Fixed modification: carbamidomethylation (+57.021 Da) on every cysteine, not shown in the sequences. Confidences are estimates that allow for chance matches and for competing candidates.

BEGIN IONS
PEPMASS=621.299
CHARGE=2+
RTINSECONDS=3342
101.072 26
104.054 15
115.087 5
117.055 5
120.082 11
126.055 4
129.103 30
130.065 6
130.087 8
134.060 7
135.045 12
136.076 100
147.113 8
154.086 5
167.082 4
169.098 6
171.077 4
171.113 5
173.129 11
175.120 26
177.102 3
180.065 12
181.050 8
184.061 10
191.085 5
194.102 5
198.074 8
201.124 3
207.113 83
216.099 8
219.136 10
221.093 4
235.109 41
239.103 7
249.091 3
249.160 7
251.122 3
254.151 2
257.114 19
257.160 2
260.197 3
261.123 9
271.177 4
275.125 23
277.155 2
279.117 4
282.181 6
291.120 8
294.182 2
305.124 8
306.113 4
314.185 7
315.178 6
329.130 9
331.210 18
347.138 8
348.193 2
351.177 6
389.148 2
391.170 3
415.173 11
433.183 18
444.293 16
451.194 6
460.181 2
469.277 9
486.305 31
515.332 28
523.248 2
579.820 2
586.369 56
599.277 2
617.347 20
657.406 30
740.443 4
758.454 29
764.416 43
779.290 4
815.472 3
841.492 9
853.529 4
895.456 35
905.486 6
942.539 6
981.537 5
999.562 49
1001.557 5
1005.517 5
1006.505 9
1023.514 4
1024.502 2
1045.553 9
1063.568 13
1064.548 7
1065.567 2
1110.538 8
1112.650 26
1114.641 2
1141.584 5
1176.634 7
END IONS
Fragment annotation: 175.120: y1+ +R, 486.305: y4+ +PTL, 617.347: y5+ +M, 764.416: y6+ +F, 895.456: y7+ +M, 1023.514: y8+ +Q, 1110.538: y9+ +S, 347.138: b3+ +MSQ, 271.177: y2-NH3+, 469.277: y4-NH3+, 329.130: b3-H2O+, 191.085: a2+, 101.072: Q immonium, 104.054: M immonium, 120.082: F immonium
Putative peptide: MSQMFMPTLR
Reliability: firm
Explained intensity: 21%; Bonds covered: 7 of 9; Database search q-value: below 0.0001; Neutral mass: 1240.583 Da; Order not fixed by the main ion series: P7-L9

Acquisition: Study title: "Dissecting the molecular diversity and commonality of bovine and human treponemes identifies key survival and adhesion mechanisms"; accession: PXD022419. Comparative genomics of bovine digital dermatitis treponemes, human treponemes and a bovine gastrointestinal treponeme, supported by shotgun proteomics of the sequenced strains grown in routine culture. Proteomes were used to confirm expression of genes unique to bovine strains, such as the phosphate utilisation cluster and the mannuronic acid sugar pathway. The sample: material: cell pellet. Protein cleavage by trypsin. Source instrument: Q Exactive.